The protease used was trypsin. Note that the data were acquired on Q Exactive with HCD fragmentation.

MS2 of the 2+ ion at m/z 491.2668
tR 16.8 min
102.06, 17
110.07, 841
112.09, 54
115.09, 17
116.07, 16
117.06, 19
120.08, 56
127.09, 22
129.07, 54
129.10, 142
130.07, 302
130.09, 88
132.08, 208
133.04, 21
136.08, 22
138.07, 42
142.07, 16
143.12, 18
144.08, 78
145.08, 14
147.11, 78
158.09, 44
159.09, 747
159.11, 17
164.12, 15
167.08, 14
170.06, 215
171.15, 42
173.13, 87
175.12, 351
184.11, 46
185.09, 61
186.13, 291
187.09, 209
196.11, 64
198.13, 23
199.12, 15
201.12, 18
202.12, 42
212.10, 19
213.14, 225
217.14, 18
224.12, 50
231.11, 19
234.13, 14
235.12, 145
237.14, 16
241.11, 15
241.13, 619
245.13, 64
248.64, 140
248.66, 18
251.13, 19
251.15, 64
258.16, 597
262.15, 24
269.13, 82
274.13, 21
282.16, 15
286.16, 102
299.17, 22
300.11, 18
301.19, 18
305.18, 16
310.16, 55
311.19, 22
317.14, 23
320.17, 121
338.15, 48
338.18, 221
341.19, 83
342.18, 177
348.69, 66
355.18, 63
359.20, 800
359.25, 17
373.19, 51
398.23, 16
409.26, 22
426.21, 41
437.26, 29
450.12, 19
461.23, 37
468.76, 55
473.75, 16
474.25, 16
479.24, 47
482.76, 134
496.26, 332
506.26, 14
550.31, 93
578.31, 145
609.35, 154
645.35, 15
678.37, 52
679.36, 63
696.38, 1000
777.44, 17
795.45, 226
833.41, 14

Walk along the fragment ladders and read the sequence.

Precursor record: m/z 491.2668 | charge 2+ | neutral mass 980.519 Da.

Reading the y ions from the C-terminus, with water plus a proton (19.018) as the start:
y1 175.12: +156.10 = R
y2 262.15: +87.03 = S
y3 359.20: +97.05 = P
y4 496.26: +137.06 = H
y5 609.35: +113.09 = L/I
y6 696.38: +87.03 = S
y7 795.45: +99.07 = V
From the final y ion to the whole peptide (MH+): 186.08 = W

b ladder as read from the N-terminus, with a proton (1.007) as the base:
b2 286.16: +285.15 = tentatively E + R, or V + W, order unknown
b3 373.19: +87.03 = S

Match: WVSLHPSR, calculated mass 980.519 Da. The masses do not tell L from I, so that choice is not read from the ladders.

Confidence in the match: 99%
Ions assigned:
Imm-H 110.07
Imm-R-NH3 112.09
y(1)-NH3 158.09
Imm-W 159.09
int PS-H2O 167.08
int SL-CO 173.13
y(1) 175.12
int PS 185.09
int SL 201.12
int HP 235.12
y(2)-NH3 245.13
y(4)++ 248.64
int LH 251.15
a(2) 258.16
y(2) 262.15
b(2) 286.16
y(5)++ 305.18
int SLH-H2O 320.17
int SLH 338.18
y(3)-H2O 341.19
y(3)-NH3 342.18
y(6)++ 348.69
b(3)-H2O 355.18
y(3) 359.20
b(3) 373.19
y(7)++ 398.23
y(4)-NH3 479.24
prec-NH3++ 482.76
y(4) 496.26
y(5) 609.35
y(6)-H2O 678.37
y(6)-NH3 679.36
y(6) 696.38
y(7)-H2O 777.44
y(7) 795.45